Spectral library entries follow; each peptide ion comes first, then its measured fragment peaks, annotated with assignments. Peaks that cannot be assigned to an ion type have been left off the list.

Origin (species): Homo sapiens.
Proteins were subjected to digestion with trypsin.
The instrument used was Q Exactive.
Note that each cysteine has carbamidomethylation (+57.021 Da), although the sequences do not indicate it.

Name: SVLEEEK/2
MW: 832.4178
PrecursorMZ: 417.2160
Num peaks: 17
129.102 5 y1-H2O
147.113 3 y1
159.113 25 a2
187.108 5 b2
215.139 4 int. LE-CO
243.134 7 int. LE
258.145 7 y2-H2O
259.092 3 int. EE
276.155 8 y2
372.177 6 int. LEE
387.188 18 y3-H2O
405.197 10 y3
516.230 12 y4-H2O
534.241 22 y4
629.318 3 y5-H2O
647.325 100 y5
746.393 3 y6
Est. probability: 99%